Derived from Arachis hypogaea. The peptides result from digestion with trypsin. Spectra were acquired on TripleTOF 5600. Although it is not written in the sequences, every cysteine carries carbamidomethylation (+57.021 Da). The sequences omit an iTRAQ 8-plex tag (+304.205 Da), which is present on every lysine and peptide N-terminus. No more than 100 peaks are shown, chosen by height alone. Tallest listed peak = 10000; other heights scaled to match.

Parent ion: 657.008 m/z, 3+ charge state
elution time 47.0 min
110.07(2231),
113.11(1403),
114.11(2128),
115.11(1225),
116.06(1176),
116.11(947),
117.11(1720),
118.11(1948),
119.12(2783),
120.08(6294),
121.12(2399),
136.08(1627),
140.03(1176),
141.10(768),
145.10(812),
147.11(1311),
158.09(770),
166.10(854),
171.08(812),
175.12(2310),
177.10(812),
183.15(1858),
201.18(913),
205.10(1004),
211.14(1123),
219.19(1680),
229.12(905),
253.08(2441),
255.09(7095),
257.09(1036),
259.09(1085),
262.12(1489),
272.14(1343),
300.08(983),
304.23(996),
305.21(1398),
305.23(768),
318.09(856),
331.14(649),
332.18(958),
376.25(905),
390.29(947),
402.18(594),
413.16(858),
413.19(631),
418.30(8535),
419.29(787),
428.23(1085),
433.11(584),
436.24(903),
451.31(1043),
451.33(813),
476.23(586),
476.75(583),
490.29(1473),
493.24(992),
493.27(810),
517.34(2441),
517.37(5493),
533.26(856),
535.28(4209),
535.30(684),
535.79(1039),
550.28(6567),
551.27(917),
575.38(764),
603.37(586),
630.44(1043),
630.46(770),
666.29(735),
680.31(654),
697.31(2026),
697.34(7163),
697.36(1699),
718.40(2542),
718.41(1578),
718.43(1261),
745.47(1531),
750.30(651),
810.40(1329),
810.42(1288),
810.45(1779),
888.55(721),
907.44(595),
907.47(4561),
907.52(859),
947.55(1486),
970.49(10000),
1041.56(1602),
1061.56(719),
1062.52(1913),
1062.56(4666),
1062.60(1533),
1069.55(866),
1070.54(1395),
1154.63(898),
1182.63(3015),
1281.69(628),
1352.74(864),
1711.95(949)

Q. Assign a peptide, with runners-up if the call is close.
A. IVLDSDDPLFGGFNR
Reliability: 99%
Alternative assignments: none

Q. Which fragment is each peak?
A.
- 175.12: y1
- 436.24: y3
- 493.24: y4
- 550.28: y5
- 697.34: y6
- 810.42: y7
- 907.47: y8
- 418.30: b1
- 517.37: b2
- 630.46: b3
- 745.47: b4
- 947.55: b6
- 1062.56: b7
- 158.09: y1-NH3
- 272.14: y2-NH3
- 476.23: y4-NH3
- 533.26: y5-NH3
- 680.31: y6-NH3
- 390.29: a1
- 262.12: internal FGG
- 318.09: internal DSD
- 305.21: whole tag
- 113.11: reporter
- 114.11: reporter
- 115.11: reporter
- 116.11: reporter
- 117.11: reporter
- 118.11: reporter
- 119.12: reporter
- 121.12: reporter